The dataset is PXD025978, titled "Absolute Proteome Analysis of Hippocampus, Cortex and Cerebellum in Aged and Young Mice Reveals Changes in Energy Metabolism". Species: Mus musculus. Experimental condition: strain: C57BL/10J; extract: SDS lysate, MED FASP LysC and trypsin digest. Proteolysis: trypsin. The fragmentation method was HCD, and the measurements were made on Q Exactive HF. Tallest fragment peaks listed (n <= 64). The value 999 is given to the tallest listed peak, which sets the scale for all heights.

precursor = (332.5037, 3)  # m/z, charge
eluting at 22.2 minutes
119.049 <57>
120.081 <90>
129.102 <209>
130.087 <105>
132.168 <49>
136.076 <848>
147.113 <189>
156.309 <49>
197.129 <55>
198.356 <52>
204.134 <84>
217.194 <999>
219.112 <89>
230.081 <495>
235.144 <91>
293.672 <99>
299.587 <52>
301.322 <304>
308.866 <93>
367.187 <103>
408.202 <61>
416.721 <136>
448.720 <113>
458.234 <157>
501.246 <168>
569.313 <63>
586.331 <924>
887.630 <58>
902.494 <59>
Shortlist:
1. VYM[+15.9949]PREGK, probability 99%
PTMs: oxidation on M3
Theoretical neutral mass: 994.4906 Da
Mass error: -1.3 ppm
Share of listed intensity explained: 50%
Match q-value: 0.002
Source protein: Spectrin beta chain, non-erythrocytic 1 (Sptbn1, Q62261)
Residues: 380-387
Precursor neutral mass: 994.489 Da
Order not fixed by the main ion series: P4-E6
Explained peaks: y1-H2O (129.102); y1-NH3 (130.087); Y immonium (136.076); y1 (147.113); y2 (204.134); a2 (235.144); y5++ (293.672); y6++ (367.187); y7-CH4SO++ (416.721); y7++ (448.720); y5 (586.331)